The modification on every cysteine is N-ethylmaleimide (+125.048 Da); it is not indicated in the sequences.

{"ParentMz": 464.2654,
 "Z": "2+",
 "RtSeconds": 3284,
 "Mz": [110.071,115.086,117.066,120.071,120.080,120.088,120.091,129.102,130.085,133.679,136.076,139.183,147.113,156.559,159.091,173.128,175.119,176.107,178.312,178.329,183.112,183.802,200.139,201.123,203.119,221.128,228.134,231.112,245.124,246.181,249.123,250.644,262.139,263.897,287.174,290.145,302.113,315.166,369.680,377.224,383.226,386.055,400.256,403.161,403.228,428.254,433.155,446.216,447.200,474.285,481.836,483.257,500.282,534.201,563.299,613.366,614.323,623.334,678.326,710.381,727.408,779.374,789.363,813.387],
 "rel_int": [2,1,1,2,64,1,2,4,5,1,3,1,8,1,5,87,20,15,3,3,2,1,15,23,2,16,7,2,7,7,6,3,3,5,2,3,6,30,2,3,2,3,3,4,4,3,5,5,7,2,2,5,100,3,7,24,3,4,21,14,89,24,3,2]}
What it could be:
#1 SLNLPLDR (99%)
Chemical formula: C40H70N12O13 | Monoisotopic mass: 926.5185 Da | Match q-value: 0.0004 | Observed mass: 926.516 Da | Order not shown by the fragments: S1-L2
Annotation:
| m/z | ion |
|---|---|
| 500.282 | y_4 |
| 727.408 | y_6 |
| 173.128 | a_2 |
| 315.166 | b_3 |
| 613.366 | y_5 |
| 201.123 | b_2 |
| 175.119 | y_1 |
| 200.139 | int(LN-CO) |
| 710.381 | y_6-NH3 |
| 228.134 | int(LN) |
| 483.257 | y_4-NH3 |
| 403.228 | y_3 |
| 428.254 | b_4 |
| 250.644 | y_4++ |
| 400.256 | a_4 |
| 290.145 | y_2 |
| 287.174 | a_3 |
| 183.112 | b_2-H2O |
Likely interfering peptide: FTDWMVK, charge 2, m/z 463.72; its peaks: y_1 147.113, y_2 246.181, b_2 249.123, y_3 377.224, y_4 563.299, y_5 678.326, y_6 779.374

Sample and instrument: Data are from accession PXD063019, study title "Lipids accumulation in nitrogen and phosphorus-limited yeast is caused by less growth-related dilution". Organisms in this study: Yarrowia lipolytica and Rhodotorula toruloides. The digesting enzyme was trypsin. Fragmentation: HCD.